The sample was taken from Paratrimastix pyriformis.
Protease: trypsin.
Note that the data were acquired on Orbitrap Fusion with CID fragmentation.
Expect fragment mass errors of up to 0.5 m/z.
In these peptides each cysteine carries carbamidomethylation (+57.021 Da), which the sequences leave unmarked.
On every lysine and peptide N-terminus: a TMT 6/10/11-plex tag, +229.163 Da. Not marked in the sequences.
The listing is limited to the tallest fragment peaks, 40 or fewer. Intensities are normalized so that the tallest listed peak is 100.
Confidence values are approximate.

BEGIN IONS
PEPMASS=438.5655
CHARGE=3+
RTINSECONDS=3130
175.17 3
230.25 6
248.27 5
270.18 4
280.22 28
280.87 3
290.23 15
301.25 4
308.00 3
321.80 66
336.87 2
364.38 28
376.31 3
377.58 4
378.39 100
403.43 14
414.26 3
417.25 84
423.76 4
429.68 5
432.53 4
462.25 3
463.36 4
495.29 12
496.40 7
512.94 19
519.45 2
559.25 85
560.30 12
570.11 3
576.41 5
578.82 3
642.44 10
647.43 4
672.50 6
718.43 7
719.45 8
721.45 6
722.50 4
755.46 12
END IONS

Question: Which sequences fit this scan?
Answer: QHFIPGDDR
Match probability: 99%

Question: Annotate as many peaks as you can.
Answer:
175.17 → y1
248.27 → b2++
280.22 → y5++
290.23 → y2
321.80 → b3++
336.87 → y6++
378.39 → b4++
462.25 → y4
495.29 → b2
512.94 → b7++
559.25 → y5
560.30 → y5 isotope
642.44 → b3
672.50 → y6
755.46 → b4

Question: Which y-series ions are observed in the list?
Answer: y1, y2, y4, y5 and y6.

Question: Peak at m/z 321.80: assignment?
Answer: The peak at m/z 321.80 belongs to b3++, i.e. the first 3 residues (QHF), charge 2+.

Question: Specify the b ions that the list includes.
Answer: b2, b3, b4 and b7.